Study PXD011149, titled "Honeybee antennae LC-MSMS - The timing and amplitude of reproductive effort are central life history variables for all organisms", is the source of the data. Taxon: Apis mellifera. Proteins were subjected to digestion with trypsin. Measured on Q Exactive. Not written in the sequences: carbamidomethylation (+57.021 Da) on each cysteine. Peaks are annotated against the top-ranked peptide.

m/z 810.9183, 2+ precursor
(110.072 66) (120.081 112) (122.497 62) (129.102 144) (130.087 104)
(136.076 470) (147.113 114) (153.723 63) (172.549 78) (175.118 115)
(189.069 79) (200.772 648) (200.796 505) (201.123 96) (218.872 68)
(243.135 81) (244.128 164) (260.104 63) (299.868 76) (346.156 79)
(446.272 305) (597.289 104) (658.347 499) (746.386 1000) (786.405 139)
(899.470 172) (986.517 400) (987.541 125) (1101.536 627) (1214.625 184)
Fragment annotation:
136.08: Y immonium
175.12: y1+
201.12: int SL
244.13: b3+
446.27: y4+
658.35: y6+
786.41: y7+
986.52: y9+
1101.54: y10+
1214.63: y11+
Candidate: SGVYLDSLQPDSLAR
Match probability: 0.99
Could also be: none close
Formula: C70H113N19O25 | Calculated monoisotopic mass: 1619.8155 Da | Precursor mass error: +4.0 ppm | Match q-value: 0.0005 | Protein's organism: Apis mellifera | Measured neutral mass: 1619.822 Da | Order taken from the database: S1-V3, S7-L8, P10-D11, S12-A14